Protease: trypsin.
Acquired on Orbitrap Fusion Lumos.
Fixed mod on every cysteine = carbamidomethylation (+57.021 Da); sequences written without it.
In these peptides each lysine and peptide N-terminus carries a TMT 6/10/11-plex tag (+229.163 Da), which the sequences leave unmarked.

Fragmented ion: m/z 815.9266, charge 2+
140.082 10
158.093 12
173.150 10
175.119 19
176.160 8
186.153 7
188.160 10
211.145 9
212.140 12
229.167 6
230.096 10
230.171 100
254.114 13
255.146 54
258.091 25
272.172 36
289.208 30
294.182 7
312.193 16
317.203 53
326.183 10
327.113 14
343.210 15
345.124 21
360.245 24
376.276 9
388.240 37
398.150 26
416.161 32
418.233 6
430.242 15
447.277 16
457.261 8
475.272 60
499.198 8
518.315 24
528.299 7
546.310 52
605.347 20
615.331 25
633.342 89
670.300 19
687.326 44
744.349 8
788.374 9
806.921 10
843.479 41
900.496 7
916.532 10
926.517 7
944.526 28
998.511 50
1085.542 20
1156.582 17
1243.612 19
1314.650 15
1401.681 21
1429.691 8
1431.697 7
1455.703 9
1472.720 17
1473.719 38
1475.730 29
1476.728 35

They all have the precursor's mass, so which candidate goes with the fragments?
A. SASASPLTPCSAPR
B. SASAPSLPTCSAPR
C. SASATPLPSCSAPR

Select A (SASASPLTPCSAPR). Matches among the b and y ions: 18 for A, 14 for B and 12 for C.

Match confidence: 0.99
Peak identities:
mz,ion
230.171,whole tag
633.342,b5
475.272,b3
255.146,y2-NH3
317.203,b1
546.310,b4
998.511,y9
687.326,y6
843.479,b7
388.240,b2
272.172,y2
416.161,internal PCSA
289.208,a1
944.526,b8
615.331,b5-H2O
258.091,internal PC
360.245,a2
518.315,a4
345.124,internal PCS
1085.542,y10
605.347,a5
175.119,y1
670.300,y6-NH3
1243.612,y12
1156.582,y11
447.277,a3
312.193,internal PLT
430.242,y4
1314.650,y13
343.210,y3
327.113,internal PCS-H2O
158.093,y1-NH3
806.921,prec-H2O++
916.532,a8
326.183,y3-NH3
230.096,internal PC-CO
788.374,y7
211.145,internal PL
457.261,b3-H2O
926.517,b8-H2O
294.182,internal PLT-H2O
528.299,b4-H2O